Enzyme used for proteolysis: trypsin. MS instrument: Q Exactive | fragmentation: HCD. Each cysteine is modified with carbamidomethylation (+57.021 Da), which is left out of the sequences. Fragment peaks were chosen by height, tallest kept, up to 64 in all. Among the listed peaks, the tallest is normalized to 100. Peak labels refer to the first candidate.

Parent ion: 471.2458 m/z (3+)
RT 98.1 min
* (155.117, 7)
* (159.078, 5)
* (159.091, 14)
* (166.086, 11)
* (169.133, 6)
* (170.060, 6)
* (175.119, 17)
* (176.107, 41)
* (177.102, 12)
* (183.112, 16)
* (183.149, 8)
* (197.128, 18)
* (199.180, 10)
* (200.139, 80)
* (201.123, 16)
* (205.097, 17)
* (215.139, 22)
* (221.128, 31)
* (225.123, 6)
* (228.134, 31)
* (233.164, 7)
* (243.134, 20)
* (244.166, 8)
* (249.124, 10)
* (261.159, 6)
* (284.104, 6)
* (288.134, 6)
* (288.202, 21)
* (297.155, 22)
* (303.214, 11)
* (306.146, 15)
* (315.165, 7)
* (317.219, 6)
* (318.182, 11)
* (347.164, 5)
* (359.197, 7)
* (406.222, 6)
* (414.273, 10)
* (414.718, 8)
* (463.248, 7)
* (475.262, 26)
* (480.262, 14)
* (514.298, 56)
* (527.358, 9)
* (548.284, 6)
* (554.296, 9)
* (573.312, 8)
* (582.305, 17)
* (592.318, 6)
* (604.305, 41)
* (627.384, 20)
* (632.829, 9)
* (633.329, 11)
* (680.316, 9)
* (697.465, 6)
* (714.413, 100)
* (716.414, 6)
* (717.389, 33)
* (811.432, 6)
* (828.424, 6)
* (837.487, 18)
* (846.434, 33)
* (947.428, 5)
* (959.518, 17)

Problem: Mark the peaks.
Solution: y2 +RK 303.214; y4 +GD 475.262; y5 +E 604.305; y6 +I 717.389; y6++ 359.197; y7 +E 846.434; y8 +L 959.518; y8++ 480.262; y10++ +GF 582.305; y11++ +T 632.829; b2 +FT 249.124; b3 +G 306.146; y7-H2O 828.424; y7-H2O++ 414.718; b3-H2O 288.134; b5-H2O 548.284; a2 221.128; internal-GFL 318.182; y11++ isotope 633.329

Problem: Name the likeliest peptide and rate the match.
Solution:
#1 FTGFLEIEGDRK, 99%
Looks chimeric with: NLSIPELR/2 at m/z 471.27, with y1 175.119; b2 228.134; y2 288.202; b3 315.165; y4 514.298; y5 627.384; y6 714.413